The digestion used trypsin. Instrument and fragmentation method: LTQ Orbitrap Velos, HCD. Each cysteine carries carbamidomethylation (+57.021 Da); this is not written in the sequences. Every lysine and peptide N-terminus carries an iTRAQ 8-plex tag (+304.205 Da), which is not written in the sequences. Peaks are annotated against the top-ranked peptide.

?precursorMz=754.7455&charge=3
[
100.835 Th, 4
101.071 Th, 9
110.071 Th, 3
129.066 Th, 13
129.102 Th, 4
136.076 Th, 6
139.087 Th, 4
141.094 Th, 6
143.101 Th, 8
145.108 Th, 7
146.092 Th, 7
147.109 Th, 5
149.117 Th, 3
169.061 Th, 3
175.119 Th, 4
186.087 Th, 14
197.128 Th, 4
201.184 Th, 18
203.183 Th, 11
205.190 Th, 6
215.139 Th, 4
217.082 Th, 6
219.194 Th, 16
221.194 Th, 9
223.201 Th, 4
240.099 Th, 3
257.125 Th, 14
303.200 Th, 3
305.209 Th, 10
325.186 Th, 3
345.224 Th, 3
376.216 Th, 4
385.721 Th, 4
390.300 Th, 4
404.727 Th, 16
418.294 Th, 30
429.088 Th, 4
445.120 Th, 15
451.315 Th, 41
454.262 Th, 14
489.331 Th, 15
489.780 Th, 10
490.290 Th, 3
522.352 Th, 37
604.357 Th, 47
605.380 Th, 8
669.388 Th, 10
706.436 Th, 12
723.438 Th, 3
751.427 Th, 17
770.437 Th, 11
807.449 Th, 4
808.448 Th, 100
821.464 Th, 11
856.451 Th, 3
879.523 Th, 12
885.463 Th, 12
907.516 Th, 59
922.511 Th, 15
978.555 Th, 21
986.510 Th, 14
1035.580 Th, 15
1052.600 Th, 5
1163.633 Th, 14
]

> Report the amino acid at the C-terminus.
K, lysine.

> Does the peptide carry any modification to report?
Yes, specifically oxidation on M14.

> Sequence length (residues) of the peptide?
Length: 16 residues.

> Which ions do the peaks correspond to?
| m/z | ion |
|---|---|
| 451.315 | y1 +K |
| 522.352 | y2 +A |
| 669.388 | y3 +M[Oxidation] |
| 770.437 | y4 +T |
| 385.721 | y4^2 |
| 885.463 | y5 +D |
| 986.510 | y6 +T |
| 418.294 | b1 +L |
| 489.331 | b2 +A |
| 604.357 | b3 +D |
| 751.427 | b4 +F |
| 808.448 | b5 +G |
| 907.516 | b6 +V |
| 978.555 | b7 +A |
| 1035.580 | b8 +G |
| 1163.633 | b9 +Q |
| 706.436 | y4-CH4SO |
| 821.464 | y5-CH4SO |
| 922.511 | y6-CH4SO |
| 390.300 | a1 |
| 723.438 | a4 |
| 879.523 | a6 |
| 129.066 | internal-AG |
| 186.087 | internal-GQ |
| 197.128 | internal-LT-H2O |
| 215.139 | internal-LT |
| 217.082 | internal-TD |
| 257.125 | internal-AGQ |
| 101.071 | Imm-Q |
| 305.209 | whole tag |

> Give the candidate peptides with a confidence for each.
1. LADFGVAGQLTDTM[Oxidation]AK (confidence 99%)